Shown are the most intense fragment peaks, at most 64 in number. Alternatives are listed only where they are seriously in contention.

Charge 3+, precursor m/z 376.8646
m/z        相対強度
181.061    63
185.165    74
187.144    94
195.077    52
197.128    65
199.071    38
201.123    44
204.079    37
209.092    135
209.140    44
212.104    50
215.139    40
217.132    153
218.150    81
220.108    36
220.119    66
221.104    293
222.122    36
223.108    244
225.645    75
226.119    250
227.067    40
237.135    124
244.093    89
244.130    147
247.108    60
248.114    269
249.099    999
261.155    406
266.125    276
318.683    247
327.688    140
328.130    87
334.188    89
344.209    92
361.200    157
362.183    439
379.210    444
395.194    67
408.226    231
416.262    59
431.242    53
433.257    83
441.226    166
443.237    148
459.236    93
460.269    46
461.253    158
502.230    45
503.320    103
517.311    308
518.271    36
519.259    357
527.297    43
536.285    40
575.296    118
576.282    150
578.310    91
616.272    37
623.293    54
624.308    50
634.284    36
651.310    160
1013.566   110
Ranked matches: {"QHIVDQFNK": "99%"}
Formula: C50H77N15O15
Calculated monoisotopic mass: 1127.5724 Da
Mass error: -0.3 ppm
Explained intensity: 51%
Bond coverage: 6 of 8
Taxon: Saccharomyces cerevisiae
Precursor neutral mass: 1127.572 Da
Order not fixed by the main ion series: Q1-H2, N8-K9
Assignments:
261.16,y(2)
408.23,y(3)
536.29,y(4)
651.31,y(5)
266.13,b(2)
379.21,b(3)
244.13,y(2)-17
518.27,y(4)-18
519.26,y(4)-17
634.28,y(5)-17
248.11,b(2)-18
249.10,b(2)-17
361.20,b(3)-18
362.18,b(3)-17
460.27,b(4)-18
461.25,b(4)-17
575.30,b(5)-18
576.28,b(5)-17
244.09,int DQ

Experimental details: Biological source: Saccharomyces cerevisiae. Recorded for this sample: material: affinity pull-down eluate. Proteolytic enzyme: trypsin. MS instrument: Orbitrap Fusion Lumos. The software merged each recognised isotope cluster into one peak at charge 1.